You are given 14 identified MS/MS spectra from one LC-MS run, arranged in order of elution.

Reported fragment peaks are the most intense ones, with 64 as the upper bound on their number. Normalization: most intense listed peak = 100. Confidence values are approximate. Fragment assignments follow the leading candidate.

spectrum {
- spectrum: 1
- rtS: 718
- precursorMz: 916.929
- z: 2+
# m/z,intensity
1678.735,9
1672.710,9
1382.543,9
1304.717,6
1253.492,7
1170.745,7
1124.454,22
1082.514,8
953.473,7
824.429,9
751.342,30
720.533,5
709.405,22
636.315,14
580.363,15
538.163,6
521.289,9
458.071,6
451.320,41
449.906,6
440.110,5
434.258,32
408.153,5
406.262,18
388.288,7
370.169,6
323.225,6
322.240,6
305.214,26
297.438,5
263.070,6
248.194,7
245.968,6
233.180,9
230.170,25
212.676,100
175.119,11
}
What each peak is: y1 +K[TMTpro] = 451.32, y2 +E = 580.36, y3 +E = 709.41, y4 +D = 824.43, y5 +E = 953.47, y6 +E = 1082.51, b1 +[TMTpro]-E = 434.26, b2 +S = 521.29, b3 +D = 636.32, b4 +D = 751.34, b7 +EED = 1124.45, b8 +E = 1253.49, b9 +E = 1382.54, a1 = 406.26, intact tag = 305.21
Suggested sequence: [TMTpro]-ESDDEEDEEK[TMTpro]
Posterior probability: 0.99
Modified residues: a TMTpro tag on the N-terminus and a TMTpro tag on K10
Chemical formula: C62[13C]14H119N13[15N]4O34
Theoretical neutral mass: 1831.8456 Da

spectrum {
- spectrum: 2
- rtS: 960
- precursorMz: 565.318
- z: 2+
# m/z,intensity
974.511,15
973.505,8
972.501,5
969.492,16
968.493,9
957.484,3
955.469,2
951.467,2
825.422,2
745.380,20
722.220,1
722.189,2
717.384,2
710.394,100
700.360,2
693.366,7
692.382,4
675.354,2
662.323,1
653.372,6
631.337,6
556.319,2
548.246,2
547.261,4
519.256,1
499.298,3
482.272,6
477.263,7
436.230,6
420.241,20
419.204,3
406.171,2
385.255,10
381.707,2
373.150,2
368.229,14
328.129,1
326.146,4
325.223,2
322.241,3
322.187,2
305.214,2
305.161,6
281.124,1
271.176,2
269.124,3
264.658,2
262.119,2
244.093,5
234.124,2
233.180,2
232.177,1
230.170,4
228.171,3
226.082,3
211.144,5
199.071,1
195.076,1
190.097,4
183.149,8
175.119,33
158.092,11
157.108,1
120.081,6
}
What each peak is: y1 +R = 175.12, y3 +PL = 385.26, y4 +N = 499.30, y5 +G = 556.32, y6 +P = 653.37, y7 +G = 710.39, b1 +[TMTpro]-D = 420.24, b2 +G = 477.26, b4 +PG = 631.34, b5 +N = 745.38, y1-H2O = 157.11, y1-NH3 = 158.09, y2-NH3 = 271.18, y3-NH3 = 368.23, y4-NH3 = 482.27, y7-NH3 = 693.37, a5 = 717.38, PL-CO internal = 183.15, PL internal = 211.14, PGN internal = 269.12, GPGN internal = 326.15, intact tag = 305.21
Suggested sequence: [TMTpro]-DGPGNPLR
Posterior probability: 0.99
Modified residues: a TMTpro tag on the N-terminus
Chemical formula: C42[13C]7H81N13[15N]2O15
Theoretical neutral mass: 1128.6212 Da

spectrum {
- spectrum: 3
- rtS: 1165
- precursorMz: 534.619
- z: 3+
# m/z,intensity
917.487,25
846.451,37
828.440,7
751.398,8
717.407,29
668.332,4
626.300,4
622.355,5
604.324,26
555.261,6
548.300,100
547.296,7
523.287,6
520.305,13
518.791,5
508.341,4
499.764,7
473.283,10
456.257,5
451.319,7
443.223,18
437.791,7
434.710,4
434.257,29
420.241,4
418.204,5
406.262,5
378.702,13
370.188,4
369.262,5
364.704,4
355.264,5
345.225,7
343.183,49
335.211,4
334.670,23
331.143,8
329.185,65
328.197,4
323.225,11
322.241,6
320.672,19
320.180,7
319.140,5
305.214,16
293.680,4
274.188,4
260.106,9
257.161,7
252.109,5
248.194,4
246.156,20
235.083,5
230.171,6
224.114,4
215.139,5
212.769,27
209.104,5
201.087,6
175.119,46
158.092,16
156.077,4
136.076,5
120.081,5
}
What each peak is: y1 +R = 175.12, y2 +V = 274.19, y3 +A = 345.23, y4 +Q = 473.28, y5 +M = 604.32, y6 +I = 717.41, y7 +E = 846.45, y8 +A = 917.49, b1 +[TMTpro]-E = 434.26, b2 +N = 548.30, b3^2+ +H = 343.18, b4^2+ +A = 378.70, b5^2+ +E = 443.22, b6^2+ +I = 499.76, y1-NH3 = 158.09, y2-NH3 = 257.16, y3-NH3 = 328.20, y4-NH3 = 456.26, y7-H2O = 828.44, b3-NH3 = 668.33, b3-NH3^2+ = 334.67, b4-NH3^2+ = 370.19, b5-NH3^2+ = 434.71, a1 = 406.26, a2 = 520.31, AE internal = 201.09, HA internal = 209.10, NH-CO internal = 224.11, NH internal = 252.11, MQ internal = 260.11, MQA internal = 331.14, intact tag = 305.21
Suggested sequence: [TMTpro]-ENHAEIMQAVR
Posterior probability: 0.99
Modified residues: a TMTpro tag on the N-terminus
Chemical formula: C61[13C]7H113N19[15N]2O21S
Theoretical neutral mass: 1600.8316 Da

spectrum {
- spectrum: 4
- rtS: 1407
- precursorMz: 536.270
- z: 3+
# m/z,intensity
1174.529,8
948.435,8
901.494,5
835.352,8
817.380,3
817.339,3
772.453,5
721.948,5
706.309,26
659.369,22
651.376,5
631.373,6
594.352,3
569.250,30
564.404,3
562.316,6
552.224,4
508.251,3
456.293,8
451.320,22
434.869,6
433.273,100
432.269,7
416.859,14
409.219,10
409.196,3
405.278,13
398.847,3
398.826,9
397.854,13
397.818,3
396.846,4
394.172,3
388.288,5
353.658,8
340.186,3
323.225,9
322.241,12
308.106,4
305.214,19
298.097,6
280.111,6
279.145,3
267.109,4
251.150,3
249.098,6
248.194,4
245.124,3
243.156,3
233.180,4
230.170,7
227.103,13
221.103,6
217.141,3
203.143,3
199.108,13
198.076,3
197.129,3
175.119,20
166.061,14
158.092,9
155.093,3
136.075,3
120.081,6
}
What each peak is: y1 +R = 175.12, y3 +FS = 409.22, y4 +C[Carbamidomethyl] = 569.25, y5 +H = 706.31, y5^2+ = 353.66, y6 +E = 835.35, y7 +L = 948.44, y9 +PE = 1174.53, b1 +[TMTpro]-Q = 433.27, b3 +PE = 659.37, b4 +L = 772.45, b5 +E = 901.49, y1-NH3 = 158.09, y2-NH3 = 245.12, y4-NH3 = 552.22, y6-H2O = 817.34, a1 = 405.28, a3 = 631.37, PE-CO internal = 199.11, PE internal = 227.10, EH-H2O internal = 249.10, EH internal = 267.11, C[Carbamidomethyl]F-CO internal = 280.11, HC[Carbamidomethyl] internal = 298.10, C[Carbamidomethyl]F internal = 308.11, PEL internal = 340.19, immonium F = 120.08, intact tag = 305.21
Suggested sequence: [TMTpro]-QPELEHC[Carbamidomethyl]FSR
Posterior probability: 0.99
Modified residues: a TMTpro tag on the N-terminus and carbamidomethylation on C7
Chemical formula: C63[13C]7H108N18[15N]2O21S
Theoretical neutral mass: 1605.7894 Da

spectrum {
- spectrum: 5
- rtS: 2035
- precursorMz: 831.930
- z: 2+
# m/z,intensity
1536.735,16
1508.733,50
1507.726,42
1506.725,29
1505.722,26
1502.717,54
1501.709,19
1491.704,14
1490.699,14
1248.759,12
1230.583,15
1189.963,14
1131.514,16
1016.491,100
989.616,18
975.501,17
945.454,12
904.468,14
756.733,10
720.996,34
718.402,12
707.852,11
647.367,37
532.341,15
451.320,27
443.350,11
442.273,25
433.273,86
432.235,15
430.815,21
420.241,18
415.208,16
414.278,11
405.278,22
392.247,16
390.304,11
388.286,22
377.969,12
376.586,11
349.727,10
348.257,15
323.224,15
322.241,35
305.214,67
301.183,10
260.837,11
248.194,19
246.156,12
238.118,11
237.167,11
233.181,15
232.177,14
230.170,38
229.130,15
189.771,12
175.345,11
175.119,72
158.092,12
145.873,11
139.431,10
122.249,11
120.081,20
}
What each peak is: y1 +R = 175.12, y2 +A = 246.16, y3 +W = 432.24, y8 = 945.45, y9 +A = 1016.49, y10 +D = 1131.51, y11 +V = 1230.58, b1 +[TMTpro]-Q = 433.27, b2 +V = 532.34, b3 +D = 647.37, b4 +A = 718.40, b6 +DA = 904.47, b7 +A = 975.50, y1-NH3 = 158.09, y2-NH3 = 229.13, y3-NH3 = 415.21, a1 = 405.28, intact tag = 305.21
Suggested sequence: [TMTpro]-QVDADAAQQWAR
Posterior probability: 0.99
Modified residues: a TMTpro tag on the N-terminus
Chemical formula: C65[13C]7H112N20[15N]2O23
Theoretical neutral mass: 1661.8446 Da

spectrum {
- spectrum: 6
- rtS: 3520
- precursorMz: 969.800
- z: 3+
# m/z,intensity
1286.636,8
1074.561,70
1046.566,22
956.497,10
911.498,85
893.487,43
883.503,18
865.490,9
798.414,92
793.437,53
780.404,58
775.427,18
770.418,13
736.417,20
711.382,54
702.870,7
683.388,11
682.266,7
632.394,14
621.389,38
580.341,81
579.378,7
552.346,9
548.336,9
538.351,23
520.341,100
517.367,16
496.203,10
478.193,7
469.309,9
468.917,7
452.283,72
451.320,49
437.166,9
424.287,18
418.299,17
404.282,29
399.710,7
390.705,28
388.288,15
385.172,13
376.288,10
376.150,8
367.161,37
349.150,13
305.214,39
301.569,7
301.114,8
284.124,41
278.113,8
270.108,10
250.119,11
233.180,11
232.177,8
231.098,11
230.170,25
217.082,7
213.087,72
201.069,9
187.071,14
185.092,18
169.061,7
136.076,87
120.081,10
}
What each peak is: y1 +K[TMTpro] = 451.32, y2 +S = 538.35, b1 +[TMTpro]-F = 452.28, b2 +Q = 580.34, b3 +M = 711.38, b4 +S = 798.41, b5 +L = 911.50, b6 +Y = 1074.56, b8 +PD = 1286.64, y2-H2O = 520.34, y3-CH4SO = 621.39, y4-CH4SO = 736.42, y5-CH4SO = 793.44, y6-CH4SO = 956.50, b4-H2O = 780.40, b5-H2O = 893.49, a1 = 424.29, a2 = 552.35, a3 = 683.39, a4 = 770.42, a5 = 883.50, a6 = 1046.57, PD-CO internal = 185.09, DA internal = 187.07, PD internal = 213.09, TE internal = 231.10, NY-CO internal = 250.12, NY internal = 278.11, PDA internal = 284.12, GEN internal = 301.11, YPD internal = 376.15, PDAT internal = 385.17, immonium F = 120.08, immonium Y = 136.08, intact tag = 305.21
Suggested sequence: [TMTpro]-FQMSLYPDATEGENYGDM[Oxidation]SK[TMTpro]
Posterior probability: 0.90
Modified residues: a TMTpro tag on the N-terminus, oxidation on M18 and a TMTpro tag on K20
Chemical formula: C114[13C]14H193N25[15N]4O43S2
Theoretical neutral mass: 2906.3600 Da

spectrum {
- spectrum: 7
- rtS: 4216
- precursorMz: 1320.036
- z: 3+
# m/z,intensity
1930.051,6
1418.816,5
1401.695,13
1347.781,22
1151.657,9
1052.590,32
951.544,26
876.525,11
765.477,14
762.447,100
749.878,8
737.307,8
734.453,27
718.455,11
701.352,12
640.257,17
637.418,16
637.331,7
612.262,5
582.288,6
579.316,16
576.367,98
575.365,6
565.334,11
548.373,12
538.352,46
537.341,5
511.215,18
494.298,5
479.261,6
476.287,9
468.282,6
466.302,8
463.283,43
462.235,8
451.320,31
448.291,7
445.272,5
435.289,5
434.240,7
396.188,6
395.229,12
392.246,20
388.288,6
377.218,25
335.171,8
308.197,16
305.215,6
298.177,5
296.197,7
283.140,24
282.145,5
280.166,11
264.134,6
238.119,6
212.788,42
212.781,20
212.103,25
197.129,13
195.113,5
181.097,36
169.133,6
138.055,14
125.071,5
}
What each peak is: y1 +K[TMTpro] = 451.32, y2 +S = 538.35, y3 +V = 637.42, y4 +Q = 765.48, y6 +GE = 951.54, y7 +T = 1052.59, y8 +V = 1151.66, y10 +PV = 1347.78, y11 +A = 1418.82, b1 +[TMTpro]-S = 392.25, b2 +A = 463.28, b3 +L = 576.37, b4 +W = 762.45, b2-H2O = 445.27, b10-CH4SO = 1401.70, a2 = 435.29, a3 = 548.37, a4 = 734.45, PV-CO internal = 169.13, PP internal = 195.11, PV internal = 197.13, PN internal = 212.10, PLS-H2O internal = 280.17, PNA internal = 283.14, PVV internal = 296.20, PLS internal = 298.18, PPL internal = 308.20, PPLS internal = 395.23, PLSVA internal = 468.28, PNAPV internal = 479.26, PPLSV internal = 494.30, PPLSVA internal = 565.33, PTTPNA internal = 582.29, intact tag = 305.22
Suggested sequence: [TMTpro]-SALWPM[Oxidation]QSDEPPLSVAPTTPNAPVVTGEQVSK[TMTpro]
Posterior probability: 0.90
Modified residues: a TMTpro tag on the N-terminus, oxidation on M6 and a TMTpro tag on K32
Chemical formula: C163[13C]14H283N39[15N]4O56S
Theoretical neutral mass: 3957.0691 Da

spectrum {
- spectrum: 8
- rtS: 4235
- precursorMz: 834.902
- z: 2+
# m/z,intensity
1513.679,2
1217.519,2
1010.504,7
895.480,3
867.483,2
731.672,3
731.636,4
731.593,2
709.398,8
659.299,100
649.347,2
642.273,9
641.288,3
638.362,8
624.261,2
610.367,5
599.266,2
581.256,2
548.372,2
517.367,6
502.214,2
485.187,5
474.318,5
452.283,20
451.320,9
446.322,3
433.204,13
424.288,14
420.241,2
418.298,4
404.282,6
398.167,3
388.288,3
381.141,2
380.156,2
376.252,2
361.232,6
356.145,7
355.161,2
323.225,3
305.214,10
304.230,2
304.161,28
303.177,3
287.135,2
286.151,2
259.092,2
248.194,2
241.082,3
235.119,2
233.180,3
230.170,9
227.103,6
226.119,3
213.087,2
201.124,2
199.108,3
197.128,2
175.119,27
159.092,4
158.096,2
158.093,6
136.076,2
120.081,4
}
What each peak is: y1 +R = 175.12, y2 +E = 304.16, y3 +E = 433.20, y5 +PE = 659.30, y9 = 1217.52, b1 +[TMTpro]-F = 452.28, b2 +W = 638.36, b3 +A = 709.40, b4 +W = 895.48, b5 +D = 1010.50, y1-NH3 = 158.09, y2-H2O = 286.15, y2-NH3 = 287.14, y5-H2O = 641.29, y5-NH3 = 642.27, a1 = 424.29, a2 = 610.37, a4 = 867.48, PE-CO internal = 199.11, DP internal = 213.09, PE internal = 227.10, EE-H2O internal = 241.08, EE internal = 259.09, PEE internal = 356.15, PEEE internal = 485.19, immonium F = 120.08, immonium W = 159.09, intact tag = 305.21
Suggested sequence: [TMTpro]-FWAWDPEEER
Posterior probability: 0.99
Modified residues: a TMTpro tag on the N-terminus
Chemical formula: C72[13C]7H106N16[15N]2O22
Theoretical neutral mass: 1667.7905 Da

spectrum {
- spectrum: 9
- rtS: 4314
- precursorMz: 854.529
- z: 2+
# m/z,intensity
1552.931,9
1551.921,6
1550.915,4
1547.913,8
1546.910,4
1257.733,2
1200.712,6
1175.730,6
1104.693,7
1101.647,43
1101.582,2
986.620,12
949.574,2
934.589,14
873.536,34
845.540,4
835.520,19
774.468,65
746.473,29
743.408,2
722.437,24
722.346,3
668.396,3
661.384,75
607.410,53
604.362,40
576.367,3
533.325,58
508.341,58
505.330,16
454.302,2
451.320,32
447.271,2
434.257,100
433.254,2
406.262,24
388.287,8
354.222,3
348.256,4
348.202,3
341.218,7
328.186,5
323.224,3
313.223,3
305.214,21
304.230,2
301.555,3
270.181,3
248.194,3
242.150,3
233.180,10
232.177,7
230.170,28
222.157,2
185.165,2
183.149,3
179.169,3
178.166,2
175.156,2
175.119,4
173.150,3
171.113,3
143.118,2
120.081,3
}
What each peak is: y1 +K[TMTpro] = 451.32, y2 +G = 508.34, y3 +V = 607.41, y4 +D = 722.44, y5 +L = 835.52, y6 +V = 934.59, y8 +GI = 1104.69, y9 +A = 1175.73, b1 +[TMTpro]-E = 434.26, b2 +V = 533.33, b3 +A = 604.36, b4 +G = 661.38, b5 +I = 774.47, b6 +V = 873.54, b7 +L = 986.62, b8 +D = 1101.65, b9 +V = 1200.71, b10 +G = 1257.73, a1 = 406.26, a2 = 505.33, a3 = 576.37, a5 = 746.47, a6 = 845.54, VA-CO internal = 143.12, VA internal = 171.11, AGI internal = 242.15, GIV internal = 270.18, VLD internal = 328.19, VAGI internal = 341.22, intact tag = 305.21
Suggested sequence: [TMTpro]-EVAGIVLDVGK[TMTpro]
Posterior probability: 0.99
Modified residues: a TMTpro tag on the N-terminus and a TMTpro tag on K11
Chemical formula: C65[13C]14H136N14[15N]4O22
Theoretical neutral mass: 1707.0428 Da

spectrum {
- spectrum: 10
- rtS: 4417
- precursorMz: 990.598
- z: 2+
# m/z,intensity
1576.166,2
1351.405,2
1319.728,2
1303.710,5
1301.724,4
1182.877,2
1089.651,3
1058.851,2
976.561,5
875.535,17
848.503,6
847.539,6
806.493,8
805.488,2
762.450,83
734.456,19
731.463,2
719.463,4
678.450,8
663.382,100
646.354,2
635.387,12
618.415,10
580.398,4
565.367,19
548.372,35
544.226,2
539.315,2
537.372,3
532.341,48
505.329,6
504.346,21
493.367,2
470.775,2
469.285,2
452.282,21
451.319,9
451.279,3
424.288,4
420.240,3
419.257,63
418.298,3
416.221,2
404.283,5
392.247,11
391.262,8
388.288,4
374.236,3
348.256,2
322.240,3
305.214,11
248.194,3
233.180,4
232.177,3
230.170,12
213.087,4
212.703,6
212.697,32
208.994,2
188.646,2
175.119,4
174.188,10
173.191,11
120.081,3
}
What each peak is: y1 +K[TMTpro] = 451.32, y2 +P = 548.37, b1 +[TMTpro]-S = 392.25, b2 +I = 505.33, b3 +L = 618.42, b4 +T = 719.46, b5 +E = 848.50, b6 +Q = 976.56, b7 +L = 1089.65, b9 +ET = 1319.73, b9-H2O = 1301.72, intact tag = 305.21
Suggested sequence: [TMTpro]-SILTEQLETIPK[TMTpro]
Posterior probability: 0.90
Modified residues: a TMTpro tag on the N-terminus and a TMTpro tag on K12
Chemical formula: C77[13C]14H156N16[15N]4O27
Theoretical neutral mass: 1979.1800 Da

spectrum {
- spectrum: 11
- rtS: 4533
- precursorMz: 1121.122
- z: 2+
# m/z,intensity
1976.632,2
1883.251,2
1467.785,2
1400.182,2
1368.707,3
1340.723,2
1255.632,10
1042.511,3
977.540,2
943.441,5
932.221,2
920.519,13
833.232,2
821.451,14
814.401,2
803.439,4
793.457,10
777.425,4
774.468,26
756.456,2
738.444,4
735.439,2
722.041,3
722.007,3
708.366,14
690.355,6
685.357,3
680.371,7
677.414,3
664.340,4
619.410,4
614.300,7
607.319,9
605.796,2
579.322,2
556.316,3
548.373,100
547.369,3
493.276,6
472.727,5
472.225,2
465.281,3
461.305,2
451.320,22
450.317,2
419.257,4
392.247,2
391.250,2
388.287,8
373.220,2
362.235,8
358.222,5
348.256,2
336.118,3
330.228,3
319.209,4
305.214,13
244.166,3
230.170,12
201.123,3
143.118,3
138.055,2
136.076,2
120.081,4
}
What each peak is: y1 +K[TMTpro] = 451.32, y2 +P = 548.37, y3 +E = 677.41, y4 +P = 774.47, b1 +[TMTpro]-G = 362.24, b2 +M = 493.28, b3 +N = 607.32, b4 +T = 708.37, b5 +L = 821.45, b6 +V = 920.52, b7 +G = 977.54, b9 +YD = 1255.63, b10 +L = 1368.71, b11 +V = 1467.79, y4-H2O = 756.46, b4-H2O = 690.36, b5-H2O = 803.44, a2 = 465.28, a3 = 579.32, a4 = 680.37, a5 = 793.46, a10 = 1340.72, GYD internal = 336.12, immonium Y = 136.08, intact tag = 305.21
Suggested sequence: [TMTpro]-GMNTLVGYDLVPEPK[TMTpro]
Posterior probability: 0.99
Modified residues: a TMTpro tag on the N-terminus and a TMTpro tag on K15
Chemical formula: C89[13C]14H167N19[15N]4O29S
Theoretical neutral mass: 2240.2372 Da

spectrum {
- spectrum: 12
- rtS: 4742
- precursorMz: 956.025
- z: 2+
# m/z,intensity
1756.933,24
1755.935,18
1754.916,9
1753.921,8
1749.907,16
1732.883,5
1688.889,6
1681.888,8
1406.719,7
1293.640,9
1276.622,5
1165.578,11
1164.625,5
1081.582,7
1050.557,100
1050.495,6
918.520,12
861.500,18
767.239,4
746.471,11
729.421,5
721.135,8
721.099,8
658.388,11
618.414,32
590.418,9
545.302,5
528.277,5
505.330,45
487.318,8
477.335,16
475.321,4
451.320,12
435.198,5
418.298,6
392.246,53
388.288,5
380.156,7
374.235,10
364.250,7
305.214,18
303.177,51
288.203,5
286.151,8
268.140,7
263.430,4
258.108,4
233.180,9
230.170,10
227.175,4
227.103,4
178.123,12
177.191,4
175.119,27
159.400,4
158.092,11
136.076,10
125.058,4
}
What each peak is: y1 +R = 175.12, y2 +Q = 303.18, y4 +LE = 545.30, y5 +L = 658.39, y6 +A = 729.42, y9 +GYT = 1050.56, y10 +D = 1165.58, y11 +Q = 1293.64, y12 +I = 1406.72, b1 +[TMTpro]-S = 392.25, b2 +L = 505.33, b3 +I = 618.41, b4 +Q = 746.47, b5 +D = 861.50, b6 +G = 918.52, b7 +Y = 1081.58, y1-NH3 = 158.09, y2-NH3 = 286.15, y4-NH3 = 528.28, y11-NH3 = 1276.62, b2-H2O = 487.32, b8-H2O = 1164.63, a1 = 364.25, a2 = 477.34, a3 = 590.42, LI internal = 227.18, EQ internal = 258.11, immonium Y = 136.08, intact tag = 305.21
Suggested sequence: [TMTpro]-SLIQDGYTALLEQR
Posterior probability: 0.99
Modified residues: a TMTpro tag on the N-terminus
Chemical formula: C78[13C]7H140N20[15N]2O27
Theoretical neutral mass: 1910.0434 Da

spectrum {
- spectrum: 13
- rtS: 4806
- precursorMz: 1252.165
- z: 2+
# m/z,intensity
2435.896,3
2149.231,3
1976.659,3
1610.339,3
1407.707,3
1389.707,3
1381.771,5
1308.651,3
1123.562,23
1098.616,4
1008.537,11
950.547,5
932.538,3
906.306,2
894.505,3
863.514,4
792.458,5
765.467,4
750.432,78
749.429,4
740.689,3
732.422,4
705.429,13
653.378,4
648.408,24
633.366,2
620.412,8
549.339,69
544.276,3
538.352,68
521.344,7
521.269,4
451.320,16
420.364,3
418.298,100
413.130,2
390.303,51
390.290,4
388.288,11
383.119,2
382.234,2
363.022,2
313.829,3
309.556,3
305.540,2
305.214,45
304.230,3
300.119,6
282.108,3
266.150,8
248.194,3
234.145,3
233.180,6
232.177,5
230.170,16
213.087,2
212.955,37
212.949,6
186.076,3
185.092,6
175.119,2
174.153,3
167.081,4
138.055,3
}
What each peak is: y1 +K[TMTpro] = 451.32, y2 +S = 538.35, y3 +D = 653.38, y4 +P = 750.43, y5 +L = 863.51, y6 +S = 950.55, b1 +[TMTpro]-I = 418.30, b2 +M = 549.34, b3 +V = 648.41, b4 +G = 705.43, b5 +S = 792.46, b7 +TD = 1008.54, b8 +D = 1123.56, y4-H2O = 732.42, y6-H2O = 932.54, a1 = 390.30, a2 = 521.34, a3 = 620.41, PS-H2O internal = 167.08, PS internal = 185.09, DP internal = 213.09, DPS-H2O internal = 282.11, DPS internal = 300.12, intact tag = 305.21
Suggested sequence: [TMTpro]-IMVGSTDDPSVFSLPDSK[TMTpro]
Posterior probability: 0.99
Modified residues: a TMTpro tag on the N-terminus and a TMTpro tag on K18
Chemical formula: C98[13C]14H181N21[15N]4O36S
Theoretical neutral mass: 2502.3173 Da

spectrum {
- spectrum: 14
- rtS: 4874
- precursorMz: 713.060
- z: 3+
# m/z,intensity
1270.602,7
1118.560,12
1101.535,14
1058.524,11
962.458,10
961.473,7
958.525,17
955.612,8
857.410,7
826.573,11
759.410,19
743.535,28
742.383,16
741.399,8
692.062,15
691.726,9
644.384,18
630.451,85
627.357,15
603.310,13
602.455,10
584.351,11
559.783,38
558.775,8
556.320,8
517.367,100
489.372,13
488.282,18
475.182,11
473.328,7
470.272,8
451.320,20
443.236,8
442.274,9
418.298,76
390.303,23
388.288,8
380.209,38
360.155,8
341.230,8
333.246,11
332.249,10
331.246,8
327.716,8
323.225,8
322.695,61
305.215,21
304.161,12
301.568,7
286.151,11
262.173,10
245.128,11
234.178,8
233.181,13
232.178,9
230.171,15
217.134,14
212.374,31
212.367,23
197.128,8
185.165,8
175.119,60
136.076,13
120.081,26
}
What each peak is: y1 +R = 175.12, y2 +E = 304.16, y5 +ALR = 644.38, y5^2+ = 322.70, y6 +D = 759.41, y6^2+ = 380.21, y9 +PFD = 1118.56, y9^2+ = 559.78, b1 +[TMTpro]-L = 418.30, b2 +V = 517.37, b3 +I = 630.45, b4 +L = 743.54, y2-H2O = 286.15, y3-NH3 = 443.24, y4-NH3 = 556.32, y5-NH3 = 627.36, y6-H2O = 741.40, y6-NH3 = 742.38, y7-NH3 = 857.41, y9-NH3 = 1101.54, b5-CH4SO = 826.57, b6-CH4SO = 955.61, a1 = 390.30, a2 = 489.37, a3 = 602.46, p-CH4SO^3+ = 691.73, PF-CO internal = 217.13, PF internal = 245.13, ALR internal = 341.23, PFD internal = 360.16, ALRE internal = 470.27, PFDD internal = 475.18, immonium F = 120.08, intact tag = 305.22, p-CH4SO^3+ 13C = 692.06
Suggested sequence: [TMTpro]-LVILM[Oxidation]EPFDDALRER
Posterior probability: 0.99
Modified residues: a TMTpro tag on the N-terminus and oxidation on M5
Chemical formula: C89[13C]7H158N22[15N]2O28S
Theoretical neutral mass: 2136.1574 Da

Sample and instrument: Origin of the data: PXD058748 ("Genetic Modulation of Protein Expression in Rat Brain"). The specimen is from Rattus norvegicus. Recorded for this sample: material: whole brain. Enzyme: trypsin. Instrument: Orbitrap Fusion; fragmentation: HCD.